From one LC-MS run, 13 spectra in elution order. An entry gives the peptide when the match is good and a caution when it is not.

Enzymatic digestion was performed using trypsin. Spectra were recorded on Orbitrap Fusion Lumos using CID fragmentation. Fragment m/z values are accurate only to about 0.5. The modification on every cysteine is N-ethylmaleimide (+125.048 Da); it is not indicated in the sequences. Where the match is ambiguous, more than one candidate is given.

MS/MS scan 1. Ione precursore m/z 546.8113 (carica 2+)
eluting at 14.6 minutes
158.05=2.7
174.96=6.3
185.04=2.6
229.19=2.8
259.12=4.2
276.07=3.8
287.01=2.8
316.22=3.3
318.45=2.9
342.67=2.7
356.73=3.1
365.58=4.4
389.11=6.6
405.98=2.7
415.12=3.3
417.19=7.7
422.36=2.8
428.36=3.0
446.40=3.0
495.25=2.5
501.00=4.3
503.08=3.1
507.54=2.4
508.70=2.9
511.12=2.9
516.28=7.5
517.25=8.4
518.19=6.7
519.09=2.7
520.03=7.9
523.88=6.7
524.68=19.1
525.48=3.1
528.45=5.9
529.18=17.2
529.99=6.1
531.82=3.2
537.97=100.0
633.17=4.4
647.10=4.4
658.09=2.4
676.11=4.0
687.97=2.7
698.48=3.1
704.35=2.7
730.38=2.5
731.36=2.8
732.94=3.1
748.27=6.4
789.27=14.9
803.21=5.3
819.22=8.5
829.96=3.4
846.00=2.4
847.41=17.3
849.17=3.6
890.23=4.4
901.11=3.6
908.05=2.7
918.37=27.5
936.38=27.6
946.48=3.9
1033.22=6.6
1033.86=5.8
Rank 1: RFLETTVAR [95%]
Peak assignments: y1 174.96; y7 789.27; y8 936.38; b3 417.19; b6 748.27; b7 847.41; b8 918.37; y1-NH3 158.05; b2-NH3 287.01; a2 276.07; a3 389.11; b4-NH3 or y5-H2O 529.18; p-H2O++ 537.97

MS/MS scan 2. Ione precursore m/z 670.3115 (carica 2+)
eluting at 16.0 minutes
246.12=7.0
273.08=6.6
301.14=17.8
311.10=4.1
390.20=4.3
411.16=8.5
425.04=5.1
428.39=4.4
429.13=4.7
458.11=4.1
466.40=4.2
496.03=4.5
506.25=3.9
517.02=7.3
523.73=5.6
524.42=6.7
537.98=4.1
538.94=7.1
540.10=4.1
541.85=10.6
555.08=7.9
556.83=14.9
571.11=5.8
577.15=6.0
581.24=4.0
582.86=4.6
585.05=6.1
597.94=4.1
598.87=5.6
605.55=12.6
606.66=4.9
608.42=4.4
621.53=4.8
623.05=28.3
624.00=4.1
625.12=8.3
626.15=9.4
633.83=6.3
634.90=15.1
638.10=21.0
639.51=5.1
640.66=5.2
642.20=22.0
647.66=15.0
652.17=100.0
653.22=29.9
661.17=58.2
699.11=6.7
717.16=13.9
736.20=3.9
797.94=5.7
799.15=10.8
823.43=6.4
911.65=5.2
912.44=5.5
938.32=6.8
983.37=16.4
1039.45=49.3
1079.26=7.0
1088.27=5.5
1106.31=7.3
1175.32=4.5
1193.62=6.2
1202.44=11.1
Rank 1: HYTDSIPYESK [99%]
Peak assignments: y5 623.05; y6 736.20; y8 938.32; y9 1039.45; y10 1202.44; b2 301.14; b4 517.02; b6 717.16; b9 1106.31; b6-H2O 699.11; b9-H2O 1088.27; b10-H2O 1175.32; a2 273.08; p-H2O++ 661.17; y5 13C 624.00

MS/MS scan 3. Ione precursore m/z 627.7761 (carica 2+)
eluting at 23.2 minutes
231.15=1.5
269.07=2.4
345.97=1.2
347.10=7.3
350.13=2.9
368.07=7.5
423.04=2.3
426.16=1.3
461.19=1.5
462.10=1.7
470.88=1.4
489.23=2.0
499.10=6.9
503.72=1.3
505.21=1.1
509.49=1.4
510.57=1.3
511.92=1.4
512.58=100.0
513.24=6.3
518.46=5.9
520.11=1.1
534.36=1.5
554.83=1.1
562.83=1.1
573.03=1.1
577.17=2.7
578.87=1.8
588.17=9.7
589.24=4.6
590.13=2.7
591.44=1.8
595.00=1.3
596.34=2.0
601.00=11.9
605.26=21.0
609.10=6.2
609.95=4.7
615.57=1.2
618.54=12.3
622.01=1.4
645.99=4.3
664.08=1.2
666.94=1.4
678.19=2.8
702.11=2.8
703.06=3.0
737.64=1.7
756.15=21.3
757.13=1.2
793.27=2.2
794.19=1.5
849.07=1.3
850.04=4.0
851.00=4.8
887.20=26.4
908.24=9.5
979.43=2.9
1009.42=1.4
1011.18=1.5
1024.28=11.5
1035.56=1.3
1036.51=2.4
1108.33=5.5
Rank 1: TEHMFFDAEK [98%]
Peak assignments: y3 347.10; y5 609.10; y6 756.15; y7 887.20; y8 1024.28; y8++ 512.58; y9++ 577.17; b3 368.07; b4 499.10; b5 645.99; b6 793.27; b7 908.24; b8 979.43; b9 1108.33; b3-H2O 350.13; p-H2O++ 618.54; y6 13C 757.13

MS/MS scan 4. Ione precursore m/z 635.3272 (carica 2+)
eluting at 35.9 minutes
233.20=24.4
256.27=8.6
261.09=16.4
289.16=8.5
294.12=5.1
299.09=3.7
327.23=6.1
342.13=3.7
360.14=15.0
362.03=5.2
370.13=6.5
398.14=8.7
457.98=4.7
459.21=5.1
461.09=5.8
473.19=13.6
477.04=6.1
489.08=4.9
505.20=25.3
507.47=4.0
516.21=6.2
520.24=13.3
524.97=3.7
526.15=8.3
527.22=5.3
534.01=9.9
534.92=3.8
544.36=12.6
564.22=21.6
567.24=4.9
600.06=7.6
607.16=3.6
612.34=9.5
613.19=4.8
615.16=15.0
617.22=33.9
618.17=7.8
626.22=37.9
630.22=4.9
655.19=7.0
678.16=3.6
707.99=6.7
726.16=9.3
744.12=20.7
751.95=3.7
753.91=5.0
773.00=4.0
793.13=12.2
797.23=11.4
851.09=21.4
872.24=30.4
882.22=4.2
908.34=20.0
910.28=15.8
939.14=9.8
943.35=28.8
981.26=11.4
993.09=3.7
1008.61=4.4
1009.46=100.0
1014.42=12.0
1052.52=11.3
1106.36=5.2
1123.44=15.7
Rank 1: FITDYNQQIK [98%]
Peak assignments: y4 516.21; y5 630.22; y7 908.34; y8 1009.46; y8++ 505.20; b2 261.09; b3 362.03; b4 477.04; b7 882.22; b9 1123.44; y3-H2O 370.13; b4-H2O 459.21; b9-NH3 1106.36; a2 233.20; p-H2O++ 626.22

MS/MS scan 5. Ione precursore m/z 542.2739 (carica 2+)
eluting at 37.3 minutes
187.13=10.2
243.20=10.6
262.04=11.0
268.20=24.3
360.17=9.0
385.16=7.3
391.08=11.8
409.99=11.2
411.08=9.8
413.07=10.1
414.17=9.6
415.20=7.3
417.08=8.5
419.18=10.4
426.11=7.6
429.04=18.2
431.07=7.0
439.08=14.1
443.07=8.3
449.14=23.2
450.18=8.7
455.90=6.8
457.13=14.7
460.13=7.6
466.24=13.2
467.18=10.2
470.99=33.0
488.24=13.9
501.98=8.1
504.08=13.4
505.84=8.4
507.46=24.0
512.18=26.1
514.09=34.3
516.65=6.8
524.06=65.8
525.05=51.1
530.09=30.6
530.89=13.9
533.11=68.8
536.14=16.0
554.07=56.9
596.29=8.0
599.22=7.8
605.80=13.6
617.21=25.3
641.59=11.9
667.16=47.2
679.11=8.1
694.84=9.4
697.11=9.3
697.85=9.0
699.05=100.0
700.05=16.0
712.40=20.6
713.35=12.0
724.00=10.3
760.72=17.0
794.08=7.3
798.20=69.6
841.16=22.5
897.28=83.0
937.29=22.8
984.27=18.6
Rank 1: VSVMLYEDK [99%]
Peak assignments: y2 262.04; y3 391.08; y4 554.07; y5 667.16; y6 798.20; y7 897.28; y7++ 449.14; y8 984.27; b4 417.08; b5 530.09; b8 937.29; b5-H2O 512.18; p-H2O++ 533.11

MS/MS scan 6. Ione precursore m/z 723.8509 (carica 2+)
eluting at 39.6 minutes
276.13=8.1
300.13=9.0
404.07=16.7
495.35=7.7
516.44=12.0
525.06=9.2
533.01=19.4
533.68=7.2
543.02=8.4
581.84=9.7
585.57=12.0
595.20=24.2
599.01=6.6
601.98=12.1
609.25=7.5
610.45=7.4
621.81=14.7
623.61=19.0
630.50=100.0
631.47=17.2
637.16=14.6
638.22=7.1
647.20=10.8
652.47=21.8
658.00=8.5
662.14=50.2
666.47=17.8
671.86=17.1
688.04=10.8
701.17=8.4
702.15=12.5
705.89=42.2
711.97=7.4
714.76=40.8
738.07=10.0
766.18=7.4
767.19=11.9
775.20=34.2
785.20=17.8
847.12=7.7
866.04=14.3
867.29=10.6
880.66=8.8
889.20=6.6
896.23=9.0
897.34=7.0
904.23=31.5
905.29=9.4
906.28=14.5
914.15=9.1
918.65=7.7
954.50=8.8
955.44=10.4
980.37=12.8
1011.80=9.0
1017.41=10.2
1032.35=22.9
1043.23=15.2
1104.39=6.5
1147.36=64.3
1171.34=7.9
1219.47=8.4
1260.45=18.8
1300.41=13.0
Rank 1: EDLQGELEKEEK [80%]; or anything else [20%]
Peak assignments: y4 533.01; y5 662.14; y6 775.20; y7 904.23; b5 543.02; b7 785.20; b8 914.15; b10 1171.34; b11 1300.41; b5-H2O 525.06; b7-H2O 767.19; b8-H2O 896.23; p-H2O++ 714.76; y7 13C 905.29

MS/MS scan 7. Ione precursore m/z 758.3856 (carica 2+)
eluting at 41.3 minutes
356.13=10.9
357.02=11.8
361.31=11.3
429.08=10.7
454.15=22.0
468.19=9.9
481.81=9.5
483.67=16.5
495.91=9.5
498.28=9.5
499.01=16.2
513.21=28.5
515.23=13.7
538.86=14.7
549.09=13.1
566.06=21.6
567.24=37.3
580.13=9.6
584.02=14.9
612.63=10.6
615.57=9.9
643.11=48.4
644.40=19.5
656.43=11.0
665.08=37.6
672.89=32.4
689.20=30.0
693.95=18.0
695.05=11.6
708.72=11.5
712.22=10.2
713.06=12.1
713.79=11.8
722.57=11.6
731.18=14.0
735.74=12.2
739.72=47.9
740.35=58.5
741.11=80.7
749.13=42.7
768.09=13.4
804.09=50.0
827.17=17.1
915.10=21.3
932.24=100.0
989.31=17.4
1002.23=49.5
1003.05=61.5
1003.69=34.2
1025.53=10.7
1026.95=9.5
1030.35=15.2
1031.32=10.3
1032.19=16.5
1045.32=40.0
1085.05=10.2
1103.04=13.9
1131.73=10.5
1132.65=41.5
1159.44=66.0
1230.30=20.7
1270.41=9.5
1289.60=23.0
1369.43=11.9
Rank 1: VSVANLQDGDEAGIK [99%]
Peak assignments: y7 689.20; y8 804.09; y9 932.24; y10 1045.32; y11 1159.44; y11++ 580.13; y12 1230.30; y13++ 665.08; y14++ 708.72; b4 357.02; b7 712.22; b8 827.17; b14 1369.43; b5-NH3 454.15; b6-NH3 567.24; p-H2O++ 749.13

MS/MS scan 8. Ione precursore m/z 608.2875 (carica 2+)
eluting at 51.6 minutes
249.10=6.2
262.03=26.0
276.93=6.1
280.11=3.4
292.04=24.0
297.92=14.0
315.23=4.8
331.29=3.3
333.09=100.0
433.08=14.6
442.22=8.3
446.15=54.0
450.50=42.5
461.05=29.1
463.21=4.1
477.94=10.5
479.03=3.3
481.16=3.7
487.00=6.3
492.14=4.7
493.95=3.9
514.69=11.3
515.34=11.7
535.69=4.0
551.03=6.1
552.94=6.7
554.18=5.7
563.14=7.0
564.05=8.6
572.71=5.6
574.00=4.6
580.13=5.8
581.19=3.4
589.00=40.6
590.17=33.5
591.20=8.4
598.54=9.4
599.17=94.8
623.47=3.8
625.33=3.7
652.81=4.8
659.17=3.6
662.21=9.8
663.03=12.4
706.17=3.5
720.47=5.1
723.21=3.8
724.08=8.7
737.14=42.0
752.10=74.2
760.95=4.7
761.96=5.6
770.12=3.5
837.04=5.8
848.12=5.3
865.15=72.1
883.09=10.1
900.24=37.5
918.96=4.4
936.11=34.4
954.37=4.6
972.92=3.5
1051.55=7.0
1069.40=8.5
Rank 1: EWYQYIADK [90%]
Peak assignments: y2 262.03; y3 333.09; y4 446.15; y6 737.14; y7 900.24; y7++ 450.50; b5 770.12; b6 883.09; b7 954.37; b8 1069.40; b2-H2O 297.92; b3-H2O 461.05; b5-H2O 752.10; p-H2O++ 599.17

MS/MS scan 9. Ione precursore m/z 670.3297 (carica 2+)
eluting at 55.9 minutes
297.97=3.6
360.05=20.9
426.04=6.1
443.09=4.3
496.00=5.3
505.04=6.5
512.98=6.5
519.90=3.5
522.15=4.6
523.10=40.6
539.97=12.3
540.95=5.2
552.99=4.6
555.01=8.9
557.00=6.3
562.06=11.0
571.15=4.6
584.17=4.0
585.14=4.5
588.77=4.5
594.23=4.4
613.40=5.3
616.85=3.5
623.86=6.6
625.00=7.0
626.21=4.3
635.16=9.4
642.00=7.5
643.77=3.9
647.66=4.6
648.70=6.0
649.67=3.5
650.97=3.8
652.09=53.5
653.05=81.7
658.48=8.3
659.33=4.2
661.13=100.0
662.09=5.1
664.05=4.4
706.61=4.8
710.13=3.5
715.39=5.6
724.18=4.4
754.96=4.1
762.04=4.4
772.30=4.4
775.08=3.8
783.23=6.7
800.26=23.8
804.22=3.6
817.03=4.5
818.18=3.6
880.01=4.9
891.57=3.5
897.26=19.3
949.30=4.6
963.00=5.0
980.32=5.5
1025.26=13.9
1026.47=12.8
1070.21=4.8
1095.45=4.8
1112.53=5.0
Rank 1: QWQNLFYGQR [50%]; or anything else [50%]
Peak assignments: y3 360.05; y4 523.10; y6 783.23; y7 897.26; y8 1025.26; b3 443.09; b4 557.00; b7 980.32; b2-NH3 297.97; b3-NH3 426.04; b4-NH3 539.97; b5-H2O 652.09; b6-NH3 800.26; b5-NH3 or y5-NH3 653.05; p-H2O++ 661.13; b4-NH3 13C 540.95

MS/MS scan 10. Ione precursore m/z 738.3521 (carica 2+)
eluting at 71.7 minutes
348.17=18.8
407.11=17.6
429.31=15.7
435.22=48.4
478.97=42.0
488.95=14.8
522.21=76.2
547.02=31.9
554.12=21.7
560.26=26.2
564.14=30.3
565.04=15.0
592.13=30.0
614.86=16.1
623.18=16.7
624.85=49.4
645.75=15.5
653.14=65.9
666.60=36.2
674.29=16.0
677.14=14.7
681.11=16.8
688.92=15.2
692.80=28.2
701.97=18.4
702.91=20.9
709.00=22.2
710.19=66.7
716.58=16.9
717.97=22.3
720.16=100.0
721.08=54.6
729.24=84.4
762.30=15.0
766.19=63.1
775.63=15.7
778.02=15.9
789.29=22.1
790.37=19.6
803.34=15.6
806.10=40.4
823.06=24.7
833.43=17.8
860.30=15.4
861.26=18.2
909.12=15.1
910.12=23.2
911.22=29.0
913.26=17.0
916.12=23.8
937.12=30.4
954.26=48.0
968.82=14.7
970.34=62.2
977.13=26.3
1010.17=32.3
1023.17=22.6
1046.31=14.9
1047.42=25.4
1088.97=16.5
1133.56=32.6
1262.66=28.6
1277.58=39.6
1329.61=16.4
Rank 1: VNEYGFIMSPYR [99%]
Peak assignments: y3 435.22; y4 522.21; y5 653.14; y6 766.19; y7 913.26; y8 970.34; y9 1133.56; y10 1262.66; y11++ 688.92; b6 710.19; b8 954.26; b4-NH3 488.95; p-H2O++ 729.24

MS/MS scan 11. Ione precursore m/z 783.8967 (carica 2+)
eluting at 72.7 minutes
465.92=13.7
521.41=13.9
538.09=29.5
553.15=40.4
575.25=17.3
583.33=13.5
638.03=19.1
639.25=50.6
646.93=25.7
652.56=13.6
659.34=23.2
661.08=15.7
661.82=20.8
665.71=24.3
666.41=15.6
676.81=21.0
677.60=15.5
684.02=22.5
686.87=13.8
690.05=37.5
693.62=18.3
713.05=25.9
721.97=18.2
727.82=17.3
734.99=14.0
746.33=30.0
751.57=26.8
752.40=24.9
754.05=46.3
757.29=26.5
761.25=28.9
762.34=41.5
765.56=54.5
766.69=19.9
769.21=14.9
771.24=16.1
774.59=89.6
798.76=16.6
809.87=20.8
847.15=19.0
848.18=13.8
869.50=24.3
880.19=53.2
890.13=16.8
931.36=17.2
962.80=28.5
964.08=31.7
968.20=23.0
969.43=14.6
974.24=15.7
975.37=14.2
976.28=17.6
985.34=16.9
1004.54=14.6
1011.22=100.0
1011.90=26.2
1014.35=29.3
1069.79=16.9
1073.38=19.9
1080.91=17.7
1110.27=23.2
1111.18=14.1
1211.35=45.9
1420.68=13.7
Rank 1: AVGQTVMDVIYNEK [80%]; or anything else [20%]
Peak assignments: y4 553.15; y5 666.41; y7 880.19; y8 1011.22; y9 1110.27; y10 1211.35; b10 1014.35; b13 1420.68; b6-H2O 538.09; p-H2O++ 774.59; y9 13C 1111.18

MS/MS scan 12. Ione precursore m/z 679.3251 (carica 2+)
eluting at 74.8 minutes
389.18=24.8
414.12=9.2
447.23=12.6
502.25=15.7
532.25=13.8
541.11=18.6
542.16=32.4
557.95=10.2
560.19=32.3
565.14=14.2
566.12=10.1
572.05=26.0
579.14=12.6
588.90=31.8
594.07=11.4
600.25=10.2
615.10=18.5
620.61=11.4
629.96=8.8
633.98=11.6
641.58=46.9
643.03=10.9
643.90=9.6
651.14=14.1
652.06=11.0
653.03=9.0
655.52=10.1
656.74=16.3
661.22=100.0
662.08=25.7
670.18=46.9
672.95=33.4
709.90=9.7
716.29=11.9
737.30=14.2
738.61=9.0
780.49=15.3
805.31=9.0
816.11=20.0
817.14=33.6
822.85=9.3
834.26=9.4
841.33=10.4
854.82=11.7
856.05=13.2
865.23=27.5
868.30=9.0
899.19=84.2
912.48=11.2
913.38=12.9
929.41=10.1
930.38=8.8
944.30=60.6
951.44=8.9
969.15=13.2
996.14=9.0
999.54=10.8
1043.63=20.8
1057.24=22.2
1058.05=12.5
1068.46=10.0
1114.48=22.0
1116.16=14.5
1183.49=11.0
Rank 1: DGQLCDVIVDR [85%]; or anything else [15%]
Peak assignments: y3 389.18; y4 502.25; y6 716.29; y7 944.30; b4 414.12; b9 1068.46; b10 1183.49; b8-H2O 951.44; p-H2O++ 670.18

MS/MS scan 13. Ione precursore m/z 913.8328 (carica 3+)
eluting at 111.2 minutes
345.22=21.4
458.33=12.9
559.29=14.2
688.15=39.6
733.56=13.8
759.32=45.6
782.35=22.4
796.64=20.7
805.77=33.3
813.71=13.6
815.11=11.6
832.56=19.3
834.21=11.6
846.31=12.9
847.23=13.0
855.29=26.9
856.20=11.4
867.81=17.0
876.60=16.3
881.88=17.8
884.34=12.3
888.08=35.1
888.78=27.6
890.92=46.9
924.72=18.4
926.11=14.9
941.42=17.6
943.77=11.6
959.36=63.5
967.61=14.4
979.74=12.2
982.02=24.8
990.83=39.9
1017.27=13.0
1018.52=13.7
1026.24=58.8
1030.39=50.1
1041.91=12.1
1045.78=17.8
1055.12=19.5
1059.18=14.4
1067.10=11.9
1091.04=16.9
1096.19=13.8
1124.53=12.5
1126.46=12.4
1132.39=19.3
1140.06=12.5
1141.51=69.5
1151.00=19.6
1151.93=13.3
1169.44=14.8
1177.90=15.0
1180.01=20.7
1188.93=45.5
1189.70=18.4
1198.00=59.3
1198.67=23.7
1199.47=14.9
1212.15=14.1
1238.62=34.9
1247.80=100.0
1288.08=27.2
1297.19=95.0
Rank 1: ILTDHLNLFVDLSEVAAEAETLVVK [99%]
Peak assignments: y3 345.22; y4 458.33; y5 559.29; y6 688.15; y7 759.32; y8 888.08; y9 959.36; y10 1030.39; b14++ 805.77; b15++ 855.29; b16++ 890.92; b18++ 990.83; b19++ 1026.24; b20++ 1091.04; b21++ 1141.51; b22++ 1198.00; b23++ 1247.80; b24++ 1297.19; y9-H2O 941.42; b15-H2O++ 846.31; b16-H2O++ 881.88; b18-H2O++ 982.02; b22-H2O++ 1188.93; b23-H2O++ 1238.62; b24-H2O++ 1288.08